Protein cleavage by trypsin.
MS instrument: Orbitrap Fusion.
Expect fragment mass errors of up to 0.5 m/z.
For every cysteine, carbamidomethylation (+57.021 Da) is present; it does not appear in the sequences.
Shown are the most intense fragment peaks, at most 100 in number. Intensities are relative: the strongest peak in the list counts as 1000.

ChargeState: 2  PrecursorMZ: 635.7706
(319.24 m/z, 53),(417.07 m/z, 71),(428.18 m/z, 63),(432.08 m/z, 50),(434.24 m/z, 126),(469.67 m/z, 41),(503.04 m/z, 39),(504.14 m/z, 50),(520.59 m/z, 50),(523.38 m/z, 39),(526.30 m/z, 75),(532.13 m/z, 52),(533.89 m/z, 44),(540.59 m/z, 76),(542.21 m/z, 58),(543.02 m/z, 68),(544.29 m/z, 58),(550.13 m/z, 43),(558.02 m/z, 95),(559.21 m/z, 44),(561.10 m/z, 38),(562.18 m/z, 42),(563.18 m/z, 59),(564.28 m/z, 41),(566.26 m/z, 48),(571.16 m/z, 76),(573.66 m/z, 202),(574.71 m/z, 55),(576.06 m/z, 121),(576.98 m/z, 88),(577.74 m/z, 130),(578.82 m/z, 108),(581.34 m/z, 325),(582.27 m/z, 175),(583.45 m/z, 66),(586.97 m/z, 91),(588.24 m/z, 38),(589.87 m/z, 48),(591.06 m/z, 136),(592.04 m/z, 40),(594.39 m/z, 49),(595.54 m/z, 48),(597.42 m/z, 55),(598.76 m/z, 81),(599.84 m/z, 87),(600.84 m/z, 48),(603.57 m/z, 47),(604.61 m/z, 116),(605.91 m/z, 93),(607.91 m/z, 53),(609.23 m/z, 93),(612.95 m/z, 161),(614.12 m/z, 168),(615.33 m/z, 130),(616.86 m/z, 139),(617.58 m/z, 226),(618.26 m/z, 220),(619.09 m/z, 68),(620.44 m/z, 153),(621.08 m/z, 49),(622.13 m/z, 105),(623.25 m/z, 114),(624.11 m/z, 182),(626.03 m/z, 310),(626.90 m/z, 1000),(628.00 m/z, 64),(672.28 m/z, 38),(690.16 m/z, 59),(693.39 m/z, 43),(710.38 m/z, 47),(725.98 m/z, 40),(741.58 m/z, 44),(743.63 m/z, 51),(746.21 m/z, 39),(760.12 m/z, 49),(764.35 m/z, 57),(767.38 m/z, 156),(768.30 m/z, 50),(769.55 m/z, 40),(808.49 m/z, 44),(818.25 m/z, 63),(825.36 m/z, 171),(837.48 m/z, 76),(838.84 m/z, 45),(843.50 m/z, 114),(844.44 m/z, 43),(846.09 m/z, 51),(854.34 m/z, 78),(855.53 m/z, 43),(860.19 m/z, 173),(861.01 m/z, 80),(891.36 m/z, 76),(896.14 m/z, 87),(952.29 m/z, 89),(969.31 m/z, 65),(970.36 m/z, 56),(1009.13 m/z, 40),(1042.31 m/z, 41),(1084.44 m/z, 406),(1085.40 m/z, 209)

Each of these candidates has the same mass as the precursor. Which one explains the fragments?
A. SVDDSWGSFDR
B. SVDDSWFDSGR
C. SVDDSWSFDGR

Answer: B
Count of matched b and y ions: 11 for A, 15 for B and 11 for C.

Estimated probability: 99%
Peak assignments: 319.24 y3; 434.24 y4; 581.34 y5; 767.38 y6; 854.34 y7; 1084.44 y9; 504.14 b5; 690.16 b6; 952.29 b8; 672.28 b6-H2O; 626.90 prec-H2O^2+; 768.30 y6 isotope; 855.53 y7 isotope; 1085.40 y9 isotope